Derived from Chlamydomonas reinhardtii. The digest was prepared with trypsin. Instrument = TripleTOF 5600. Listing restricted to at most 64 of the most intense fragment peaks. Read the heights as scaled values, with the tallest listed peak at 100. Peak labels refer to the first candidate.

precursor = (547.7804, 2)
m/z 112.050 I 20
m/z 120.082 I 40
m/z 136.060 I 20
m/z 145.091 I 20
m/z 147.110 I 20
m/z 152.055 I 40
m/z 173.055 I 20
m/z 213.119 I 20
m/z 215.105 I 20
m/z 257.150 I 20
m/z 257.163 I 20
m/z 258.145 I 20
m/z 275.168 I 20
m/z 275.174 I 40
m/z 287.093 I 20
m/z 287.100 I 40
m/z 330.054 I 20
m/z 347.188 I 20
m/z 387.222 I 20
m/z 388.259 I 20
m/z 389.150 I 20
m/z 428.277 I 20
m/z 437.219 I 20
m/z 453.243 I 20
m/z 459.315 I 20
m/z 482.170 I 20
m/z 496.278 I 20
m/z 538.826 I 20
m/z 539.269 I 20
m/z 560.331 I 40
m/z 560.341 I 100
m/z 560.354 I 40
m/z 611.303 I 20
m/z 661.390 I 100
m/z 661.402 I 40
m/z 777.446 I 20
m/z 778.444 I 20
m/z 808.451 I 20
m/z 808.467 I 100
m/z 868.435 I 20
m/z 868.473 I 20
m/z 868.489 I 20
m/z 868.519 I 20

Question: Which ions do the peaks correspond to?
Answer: 560.341 [y5]; 661.390 [y6]; 120.082 [imm F]; 275.174 [y2]; 287.100 [b3]; 147.110 [y1]; 173.055 [b2]; 257.163 [y2-H2O]; 258.145 [y2-NH3]; 387.222 [int(TTAI)]; 388.259 [y3]; 453.243 [y8-NH3 2+]; 539.269 [precursor-NH3 2+]; 808.451 [y7]

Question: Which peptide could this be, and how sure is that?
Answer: DGNFTTAIQK [0.99]

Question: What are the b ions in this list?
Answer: b2 and b3.

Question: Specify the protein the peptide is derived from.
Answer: Elongation factor Tu, chloroplastic (CHLRE_12g498600v5, A0A2K3D3E1), residues 158 to 167 (other genes whose proteins hold it: 2).